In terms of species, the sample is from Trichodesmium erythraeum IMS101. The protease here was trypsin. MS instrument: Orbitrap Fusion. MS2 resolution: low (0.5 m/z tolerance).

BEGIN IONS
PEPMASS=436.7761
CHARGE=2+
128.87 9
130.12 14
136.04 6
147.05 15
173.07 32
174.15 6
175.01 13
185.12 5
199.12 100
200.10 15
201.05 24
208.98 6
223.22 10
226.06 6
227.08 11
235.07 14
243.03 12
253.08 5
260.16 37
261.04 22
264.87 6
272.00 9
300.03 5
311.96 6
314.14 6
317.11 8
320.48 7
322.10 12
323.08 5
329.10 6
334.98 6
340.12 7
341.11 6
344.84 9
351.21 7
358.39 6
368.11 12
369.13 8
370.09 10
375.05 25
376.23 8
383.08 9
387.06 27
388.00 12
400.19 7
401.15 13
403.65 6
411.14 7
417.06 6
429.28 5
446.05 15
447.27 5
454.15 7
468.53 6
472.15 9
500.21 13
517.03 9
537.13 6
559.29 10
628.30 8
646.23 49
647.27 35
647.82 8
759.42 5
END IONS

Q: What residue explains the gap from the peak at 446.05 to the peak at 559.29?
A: Gap: 113.24 | Match: leucine or isoleucine (L/I) | Residue mass: 113.08

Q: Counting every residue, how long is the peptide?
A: 8 residues in total.

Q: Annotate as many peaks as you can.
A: 147.05 -> y1; 260.16 -> y2; 375.05 -> y3; 446.05 -> y4; 559.29 -> y5; 646.23 -> y6; 759.42 -> y7; 227.08 -> b2; 314.14 -> b3; 243.03 -> y2-NH3; 628.30 -> y6-H2O; 208.98 -> b2-H2O; 199.12 -> a2; 376.23 -> y3 M+1

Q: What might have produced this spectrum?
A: LISLADLK
Match probability: 98%

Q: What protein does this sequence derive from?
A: EVE domain-containing protein (Tery_4432, Q10WF5), residues 108 to 115.

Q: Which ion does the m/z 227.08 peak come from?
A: For m/z 227.08, the assignment is b2: the first 2 residues (LI), charge 1+.

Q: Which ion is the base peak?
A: Identity of m/z 199.12: a2 - the first 2 residues (LI), charge 1+, minus CO.